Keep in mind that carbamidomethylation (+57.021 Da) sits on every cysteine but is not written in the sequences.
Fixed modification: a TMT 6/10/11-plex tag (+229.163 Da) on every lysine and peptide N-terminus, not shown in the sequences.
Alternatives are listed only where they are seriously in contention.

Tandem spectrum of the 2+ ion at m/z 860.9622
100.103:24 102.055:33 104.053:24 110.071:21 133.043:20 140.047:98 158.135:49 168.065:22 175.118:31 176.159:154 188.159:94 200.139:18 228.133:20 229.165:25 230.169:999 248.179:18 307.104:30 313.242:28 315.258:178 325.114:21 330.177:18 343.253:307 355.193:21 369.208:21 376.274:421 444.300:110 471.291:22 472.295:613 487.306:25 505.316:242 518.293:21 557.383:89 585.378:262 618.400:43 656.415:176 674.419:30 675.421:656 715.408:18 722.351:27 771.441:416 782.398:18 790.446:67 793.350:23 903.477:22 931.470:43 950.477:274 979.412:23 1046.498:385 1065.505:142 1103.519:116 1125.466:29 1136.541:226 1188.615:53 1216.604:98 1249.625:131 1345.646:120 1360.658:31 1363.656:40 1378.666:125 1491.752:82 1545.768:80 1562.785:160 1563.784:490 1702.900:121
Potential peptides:
1. LEIADCDGIEK, 0.99
Modified residues: only the fixed ones | Elemental formula: C68[13C]8H127N15[15N]2O25S | Calculated monoisotopic mass: 1719.9119 Da | Mass error: -1.2 ppm | Intensity explained: 77% | Bond coverage: 10 of 10 | Species: Nematostella vectensis | Precursor neutral mass: 1719.910 Da
Identified fragments: 230.169 is intact tag, 675.421 is y4, 472.295 is b2, 376.274 is y1, 771.441 is b5, 1046.498 is b7, 343.253 is b1, 950.477 is y6, 585.378 is b3, 505.316 is y2, 1136.541 is y8, 315.258 is a1, 656.415 is b4, 1065.505 is y7, 1249.625 is y9, 1378.666 is y10, 1345.646 is b10, 1103.519 is b8, 444.300 is a2, 1216.604 is b9, 557.383 is a3, 790.446 is y5, 1188.615 is a9, 618.400 is y3, 931.470 is b6, 102.055 is Imm-E, 1360.658 is y10-H2O, 487.306 is y2-H2O, 903.477 is a6, 133.043 is Imm-C(cam)

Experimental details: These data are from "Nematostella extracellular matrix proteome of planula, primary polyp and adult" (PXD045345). The biological source of the sample is Nematostella vectensis. Recorded for this sample: material: decellularized mesoglea (extracellular matrix). Proteins were proteolysed with trypsin. Acquisition was done on Q Exactive.